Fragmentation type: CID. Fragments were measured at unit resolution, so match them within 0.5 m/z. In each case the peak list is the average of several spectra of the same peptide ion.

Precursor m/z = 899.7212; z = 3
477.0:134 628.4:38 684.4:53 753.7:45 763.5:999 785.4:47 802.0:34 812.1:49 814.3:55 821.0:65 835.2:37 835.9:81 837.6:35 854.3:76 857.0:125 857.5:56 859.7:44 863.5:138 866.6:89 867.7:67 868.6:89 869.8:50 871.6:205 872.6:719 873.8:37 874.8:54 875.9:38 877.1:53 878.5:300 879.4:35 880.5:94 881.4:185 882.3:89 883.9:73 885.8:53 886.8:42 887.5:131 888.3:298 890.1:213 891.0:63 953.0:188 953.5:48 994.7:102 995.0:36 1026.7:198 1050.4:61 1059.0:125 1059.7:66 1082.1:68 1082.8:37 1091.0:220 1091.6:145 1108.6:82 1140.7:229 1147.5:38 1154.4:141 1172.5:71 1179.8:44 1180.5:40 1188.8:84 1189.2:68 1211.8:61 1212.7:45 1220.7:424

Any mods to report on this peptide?
Yes, list carbamidomethylation on C3, oxidation on M6 and carbamidomethylation on C17.

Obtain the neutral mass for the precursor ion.
First m/z − 1.00728, then × 3: 2696.142 Da.

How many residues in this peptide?
It contains 21 residues.

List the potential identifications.
1. EKC[Carbamidomethyl]VEM[Oxidation]YTDGTWNDRGC[Carbamidomethyl]LQYR (0.99)

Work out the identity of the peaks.
477.0	y7²⁺
684.4	y10²⁺
763.5	y12²⁺
821.0	y13²⁺
871.6	y14²⁺
953.0	y15²⁺
1026.7	y16²⁺
1091.0	y17²⁺
1140.7	y18²⁺
1220.7	y19²⁺
857.0	y20³⁺
1172.5	b9
1180.5	b19²⁺
1154.4	b9-H2O

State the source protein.
Pulmonary surfactant-associated protein A (Sftpa1, P08427), residues 222 to 242.

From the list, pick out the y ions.
y7, y10, y12, y13, y14, y15, y16, y17, y18, y19 and y20.

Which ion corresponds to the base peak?
Peak at m/z 763.5, assigned y12²⁺: the last 12 residues (GTWNDRGCLQYR), charge 2+.